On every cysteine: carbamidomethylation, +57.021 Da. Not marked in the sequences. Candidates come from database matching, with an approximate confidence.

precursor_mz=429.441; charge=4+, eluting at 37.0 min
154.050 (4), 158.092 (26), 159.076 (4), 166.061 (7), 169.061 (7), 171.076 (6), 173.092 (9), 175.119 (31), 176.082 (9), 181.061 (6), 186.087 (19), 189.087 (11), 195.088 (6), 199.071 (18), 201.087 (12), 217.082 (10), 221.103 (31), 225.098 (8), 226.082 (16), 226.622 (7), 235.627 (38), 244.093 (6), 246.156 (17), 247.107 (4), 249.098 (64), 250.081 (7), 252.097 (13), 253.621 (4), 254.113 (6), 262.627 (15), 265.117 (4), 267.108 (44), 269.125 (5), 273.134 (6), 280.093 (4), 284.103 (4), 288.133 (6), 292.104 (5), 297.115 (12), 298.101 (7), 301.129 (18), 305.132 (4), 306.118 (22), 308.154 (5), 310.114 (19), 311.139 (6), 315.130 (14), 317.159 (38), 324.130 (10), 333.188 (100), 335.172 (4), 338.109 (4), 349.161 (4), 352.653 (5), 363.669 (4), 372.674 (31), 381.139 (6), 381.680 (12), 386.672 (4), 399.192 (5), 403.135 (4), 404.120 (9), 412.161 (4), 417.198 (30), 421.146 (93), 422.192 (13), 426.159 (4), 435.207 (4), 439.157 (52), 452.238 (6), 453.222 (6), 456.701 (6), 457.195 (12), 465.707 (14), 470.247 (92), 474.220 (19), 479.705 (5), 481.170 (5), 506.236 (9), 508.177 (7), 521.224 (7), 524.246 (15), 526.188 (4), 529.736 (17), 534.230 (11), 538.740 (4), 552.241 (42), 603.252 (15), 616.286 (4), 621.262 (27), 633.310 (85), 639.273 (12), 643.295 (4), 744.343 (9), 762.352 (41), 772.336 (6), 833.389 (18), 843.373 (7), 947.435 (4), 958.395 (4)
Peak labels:
y1 175.119
y2 246.156
y3 333.188
y4 470.247
y4 2+ 235.627
y5 633.310
y5 2+ 317.159
y6 762.352
y6 2+ 381.680
y7 833.389
y7 2+ 417.198
y8 947.435
y8 2+ 474.220
y9 2+ 538.740
b2 267.108
b3 324.130
b4 439.157
b5 552.241
b6 639.273
y1-NH3 158.092
y4-H2O 452.238
y4-NH3 453.222
y4-H2O 2+ 226.622
y5-NH3 616.286
y5-H2O 2+ 308.154
y6-H2O 744.343
y6-H2O 2+ 372.674
y8-NH3 2+ 465.707
y9-H2O 2+ 529.736
b2-H2O 249.098
b3-H2O 306.118
b4-H2O 421.146
b5-H2O 534.230
b6-H2O 621.262
a5 524.246
int(SA) 159.076
int(AE-CO) 173.092
int(NA) 186.087
int(SE-CO) 189.087
int(HG) 195.088
int(SE-H2O) 199.071
int(AE) 201.087
int(SE) 217.082
int(HS) 225.098
int(EN-H2O) 226.082
int(EN) 244.093
int(YH-CO) 273.134
int(YH) 301.129
int(HGD) 310.114
int(ENA) 315.130
Match: EHGDLSENAEYHSAR (99%)
Modifications: none
Formula: C70H103N23O28
Intensity explained: 78%
Cleavages seen: 13 of 14
Source protein: Transcription elongation factor GreA (greA, Q5LXA4)
Species: Ruegeria pomeroyi
Observed mass: 1713.735 Da

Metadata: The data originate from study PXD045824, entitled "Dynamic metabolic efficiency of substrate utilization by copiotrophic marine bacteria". Organisms in this study: Alteromonas macleodii and Ruegeria pomeroyi DSS-3. Sample conditions: strain: DSS-3; material: cells; medium: glucose + acetate. Proteolytic enzyme: trypsin. The instrument in this experiment was Orbitrap Fusion.